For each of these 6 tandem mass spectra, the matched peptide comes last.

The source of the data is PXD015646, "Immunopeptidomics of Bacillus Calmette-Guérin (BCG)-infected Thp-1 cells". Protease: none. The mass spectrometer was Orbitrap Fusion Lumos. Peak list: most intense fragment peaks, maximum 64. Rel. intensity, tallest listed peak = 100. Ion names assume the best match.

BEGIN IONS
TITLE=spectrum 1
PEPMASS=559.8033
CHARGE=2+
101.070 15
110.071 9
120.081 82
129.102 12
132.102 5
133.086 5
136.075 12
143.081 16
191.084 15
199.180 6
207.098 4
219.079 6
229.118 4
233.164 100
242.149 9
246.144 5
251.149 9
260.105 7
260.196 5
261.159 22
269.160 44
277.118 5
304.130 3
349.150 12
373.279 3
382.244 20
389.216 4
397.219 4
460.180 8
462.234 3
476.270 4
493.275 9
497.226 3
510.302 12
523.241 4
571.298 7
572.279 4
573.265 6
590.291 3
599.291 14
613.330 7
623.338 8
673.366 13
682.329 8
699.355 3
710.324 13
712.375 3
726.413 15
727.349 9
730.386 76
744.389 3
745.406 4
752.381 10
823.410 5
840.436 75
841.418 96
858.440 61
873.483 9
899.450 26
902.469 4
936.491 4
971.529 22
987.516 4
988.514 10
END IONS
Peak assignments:
101.070: Q immonium
110.071: H immonium
120.081: F immonium
132.102: y1
136.075: Y immonium
233.164: a2
242.149: int(LQ)
251.149: y2-18
261.159: b2
269.160: y2
349.150: int(QGY)
382.244: y3
389.216: b3
462.234: int(LQGY)
493.275: y4-17
510.302: y4
673.366: y5
730.386: y6
841.418: y7-17
858.440: y7
971.529: y8
First choice: FLQGYQLHL
How sure: almost certain
Molecular formula: C54H79N13O13; Calculated monoisotopic mass: 1117.5920 Da; Error: +0.0 ppm; Bond coverage: 8 of 8; Protein match: Phospholipid-transporting ATPase ABCA1 (ABCA1, O95477); Measured neutral mass: 1117.592 Da

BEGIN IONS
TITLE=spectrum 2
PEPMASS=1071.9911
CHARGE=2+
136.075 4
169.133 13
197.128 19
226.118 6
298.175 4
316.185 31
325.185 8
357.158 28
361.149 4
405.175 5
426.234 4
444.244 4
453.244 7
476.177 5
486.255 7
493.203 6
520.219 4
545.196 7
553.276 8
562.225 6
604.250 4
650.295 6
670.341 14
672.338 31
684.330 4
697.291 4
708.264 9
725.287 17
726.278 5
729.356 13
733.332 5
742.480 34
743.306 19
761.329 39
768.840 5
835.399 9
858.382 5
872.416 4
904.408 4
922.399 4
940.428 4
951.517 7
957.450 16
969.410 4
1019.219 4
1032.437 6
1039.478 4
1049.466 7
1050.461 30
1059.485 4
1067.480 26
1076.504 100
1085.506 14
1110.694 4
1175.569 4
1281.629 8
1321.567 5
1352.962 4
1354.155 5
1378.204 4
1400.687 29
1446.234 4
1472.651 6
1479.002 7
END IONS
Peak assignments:
136.075: Y immonium
169.133: int(VP-28)
197.128: int(VP)
226.118: int(PQ)
298.175: y3-18
316.185: y3
325.185: int(PQV)
357.158: int(PMQ)
405.175: int(PGSY)
426.234: y4-18
444.244: y4
476.177: b4-17
493.203: b4
520.219: int(YPMQ)
553.276: int(PMQPV)
562.225: b5-18
672.338: y6
725.287: b6-18
726.278: b6-17
743.306: b6
835.399: y7
1039.478: a9
1049.466: b9-18
1050.461: b9-17
1059.485: y10-17
1067.480: b9
1076.504: y10
1175.569: y11
1400.687: y13
First choice: QSNYSYPQVPGSYPMQPVT
How sure: highly likely
Molecular formula: C96H139N23O31S; Calculated monoisotopic mass: 2141.9728 Da; Error: -2.4 ppm; Bond coverage: 8 of 18; Protein match: RNA-binding protein EWS (EWSR1, Q01844); Measured neutral mass: 2141.968 Da

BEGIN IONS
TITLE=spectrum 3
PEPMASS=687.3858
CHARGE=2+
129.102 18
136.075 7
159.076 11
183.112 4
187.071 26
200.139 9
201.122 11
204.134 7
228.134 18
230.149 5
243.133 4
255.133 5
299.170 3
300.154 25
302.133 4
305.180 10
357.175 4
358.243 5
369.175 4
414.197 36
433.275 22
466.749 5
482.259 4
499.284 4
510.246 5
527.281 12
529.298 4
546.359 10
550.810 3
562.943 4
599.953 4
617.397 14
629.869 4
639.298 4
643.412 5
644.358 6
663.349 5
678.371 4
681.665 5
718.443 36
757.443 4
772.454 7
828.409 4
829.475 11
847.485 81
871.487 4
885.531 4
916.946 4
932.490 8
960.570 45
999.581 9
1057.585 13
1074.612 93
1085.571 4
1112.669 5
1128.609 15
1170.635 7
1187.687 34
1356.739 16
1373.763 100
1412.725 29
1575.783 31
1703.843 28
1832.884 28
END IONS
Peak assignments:
159.076: a2
187.071: b2
200.139: int(LN-28)
204.134: y2
228.134: int(LN)
230.149: int(KT)
243.133: int(IE)
299.170: int(ALN)
300.154: b3
302.133: int(ETA)
305.180: y3
357.175: int(NIE)
358.243: int(KTK)
414.197: b4
433.275: y4
499.284: a5
527.281: b5
529.298: y10-17(2+)
546.359: y5
617.397: y6
629.869: y12(2+)
639.298: b6-17
678.371: p-18(2+)
718.443: y7
828.409: b8
829.475: y8-18
847.485: y8
960.570: y9
1057.585: y10-17
1074.612: y10
1170.635: b11
1187.687: y11
1373.763: p
First choice: DALNIETAIKTKG
How sure: almost certain
Molecular formula: C59H104N16O21; Calculated monoisotopic mass: 1372.7562 Da; Error: +0.6 ppm; Bond coverage: 11 of 12; Measured neutral mass: 1372.757 Da

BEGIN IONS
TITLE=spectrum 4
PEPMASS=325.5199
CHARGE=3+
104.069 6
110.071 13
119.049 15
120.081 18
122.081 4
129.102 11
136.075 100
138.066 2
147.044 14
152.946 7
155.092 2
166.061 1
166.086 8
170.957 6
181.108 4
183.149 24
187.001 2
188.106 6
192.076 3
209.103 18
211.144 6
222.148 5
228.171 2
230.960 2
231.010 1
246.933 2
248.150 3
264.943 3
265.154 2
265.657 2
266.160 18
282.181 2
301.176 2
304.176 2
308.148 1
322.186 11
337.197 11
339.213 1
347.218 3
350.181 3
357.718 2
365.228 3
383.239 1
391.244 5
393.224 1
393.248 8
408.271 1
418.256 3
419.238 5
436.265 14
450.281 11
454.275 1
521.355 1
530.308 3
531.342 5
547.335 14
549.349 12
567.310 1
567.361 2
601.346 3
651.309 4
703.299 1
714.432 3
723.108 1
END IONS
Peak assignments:
110.071: H immonium
120.081: F immonium
136.075: Y immonium
166.086: y1
265.154: y2
265.657: y4(2+)
282.181: int(PLA)
301.176: y5(2+)
322.186: int(LAH)
337.197: int(AHK)
357.718: y6(2+)
365.228: int(HKV)
393.248: y3
419.238: int(PLAH)
436.265: int(AHKV)
450.281: int(LAHK)
530.308: y4
547.335: int(PLAHK)
601.346: y5
714.432: y6
First choice: YPLAHKVF
How sure: almost certain
Molecular formula: C49H71N11O10; Calculated monoisotopic mass: 973.5385 Da; Error: -0.7 ppm; Bond coverage: 6 of 7; Protein match: Probable ATP-dependent RNA helicase DDX20 (DDX20, Q9UHI6); Measured neutral mass: 973.538 Da

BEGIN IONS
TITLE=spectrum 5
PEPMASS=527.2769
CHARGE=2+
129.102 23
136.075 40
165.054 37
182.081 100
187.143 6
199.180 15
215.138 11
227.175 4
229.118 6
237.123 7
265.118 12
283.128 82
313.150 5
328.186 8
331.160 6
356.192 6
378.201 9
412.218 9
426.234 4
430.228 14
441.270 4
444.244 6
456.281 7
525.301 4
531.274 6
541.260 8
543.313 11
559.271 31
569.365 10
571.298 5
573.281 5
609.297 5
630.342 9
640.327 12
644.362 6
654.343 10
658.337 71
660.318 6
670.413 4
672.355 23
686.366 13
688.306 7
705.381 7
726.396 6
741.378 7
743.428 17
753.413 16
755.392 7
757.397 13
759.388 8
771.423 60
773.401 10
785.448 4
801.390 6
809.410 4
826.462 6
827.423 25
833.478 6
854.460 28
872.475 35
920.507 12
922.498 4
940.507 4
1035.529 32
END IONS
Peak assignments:
136.075: Y immonium
182.081: y1
187.143: int(LT-28)
215.138: int(LT)
229.118: int(VE)
265.118: y2-18
283.128: y2
313.150: b3-18
328.186: int(VEV)
331.160: b3
378.201: y3-18
412.218: b4-18
430.228: b4
441.270: int(VEVL)
444.244: int(SKVE)
456.281: int(KVEV)
531.274: a5
541.260: b5-18
559.271: b5
630.342: a6
640.327: b6-18
658.337: b6
705.381: y6-18
743.428: a7
753.413: b7-18
771.423: b7
833.478: y7-18
854.460: b8-18
872.475: b8
920.507: y8-18
First choice: DSKVEVLTY
How sure: almost certain
Molecular formula: C47H76N10O17; Calculated monoisotopic mass: 1052.5390 Da; Error: +0.2 ppm; Bond coverage: 6 of 8; Protein match: Sorting nexin-7 (SNX7, Q9UNH6); Measured neutral mass: 1052.539 Da

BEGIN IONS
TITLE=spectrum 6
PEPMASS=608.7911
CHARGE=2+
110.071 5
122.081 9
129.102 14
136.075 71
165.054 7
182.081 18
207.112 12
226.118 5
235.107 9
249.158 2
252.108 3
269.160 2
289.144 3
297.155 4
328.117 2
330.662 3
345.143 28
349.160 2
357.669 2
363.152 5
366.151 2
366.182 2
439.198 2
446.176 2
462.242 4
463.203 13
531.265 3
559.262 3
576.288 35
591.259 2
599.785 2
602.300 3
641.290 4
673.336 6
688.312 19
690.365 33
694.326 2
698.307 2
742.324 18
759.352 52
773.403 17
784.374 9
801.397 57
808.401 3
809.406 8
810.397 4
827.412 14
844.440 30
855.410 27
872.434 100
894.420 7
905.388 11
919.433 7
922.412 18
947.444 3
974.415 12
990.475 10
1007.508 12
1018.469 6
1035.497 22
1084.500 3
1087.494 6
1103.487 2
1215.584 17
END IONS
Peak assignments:
110.071: H immonium
136.075: Y immonium
182.081: y1
207.112: int(AY-28)
226.118: int(PQ)
235.107: int(AY)
252.108: int(NH)
297.155: int(PQA)
345.143: y2
349.160: int(PNH)
366.151: int(NHN)
462.242: b4
463.203: int(PNHN)
559.262: b5-17
576.288: b5
599.785: p-18(2+)
641.290: y5
673.336: b6
688.312: int(PNHNPQ)
773.403: a7
784.374: b7-17
801.397: b7
844.440: a8
855.410: b8-17
872.434: b8
1007.508: a9
1018.469: b9-17
1035.497: b9
1103.487: y9
First choice: LPNHNPQAYY
How sure: almost certain
Molecular formula: C56H77N15O16; Calculated monoisotopic mass: 1215.5673 Da; Error: +0.3 ppm; Bond coverage: 7 of 9; Protein match: ATP-binding cassette sub-family C member 10 (ABCC10, Q5T3U5); Measured neutral mass: 1215.568 Da